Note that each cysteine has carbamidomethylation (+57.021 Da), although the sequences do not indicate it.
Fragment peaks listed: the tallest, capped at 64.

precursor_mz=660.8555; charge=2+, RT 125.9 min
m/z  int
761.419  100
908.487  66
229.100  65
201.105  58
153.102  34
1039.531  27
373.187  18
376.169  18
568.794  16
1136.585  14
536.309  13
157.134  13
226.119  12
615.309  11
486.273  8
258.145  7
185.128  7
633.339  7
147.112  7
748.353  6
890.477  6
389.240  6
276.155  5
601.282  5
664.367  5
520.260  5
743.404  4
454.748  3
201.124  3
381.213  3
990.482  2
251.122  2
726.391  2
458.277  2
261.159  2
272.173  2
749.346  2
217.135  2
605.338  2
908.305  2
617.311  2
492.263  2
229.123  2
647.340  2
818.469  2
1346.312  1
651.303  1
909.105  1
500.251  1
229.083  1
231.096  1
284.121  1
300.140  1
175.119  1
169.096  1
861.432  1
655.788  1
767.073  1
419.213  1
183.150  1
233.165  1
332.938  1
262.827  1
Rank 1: LAPMFPQFLEK (high, 99%)
Bond coverage: 9 of 10 | Protein: Uroporphyrinogen decarboxylase (B9G79_02225, A0A1Z3N4R5) | Taxon: Bdellovibrio bacteriovorus | Stretches of unproven order: L1-A2
Fragment matches:
y(1)	147.112
a(2)	157.134
int AP	169.096
b(2)	185.128
int PM-CO	201.105
int PQ	226.119
int PM	229.100
int FL-CO	233.165
y(2)-H2O	258.145
int FL	261.159
y(2)	276.155
int APM	300.140
int FPQ	373.187
int PMF	376.169
y(6)++	381.213
y(3)	389.240
y(7)++	454.748
int PQFL	486.273
y(4)	536.309
y(9)++	568.794
int PMFPQ	601.282
int PQFLE	615.309
y(5)-NH3	647.340
y(5)	664.367
y(6)-H2O	743.404
int PMFPQF	748.353
y(6)	761.419
y(7)-H2O	890.477
y(7)	908.487
y(8)	1039.531
y(9)	1136.585

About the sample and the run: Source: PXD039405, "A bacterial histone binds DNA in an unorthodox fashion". Protein cleavage by trypsin. Dissociation method: HCD.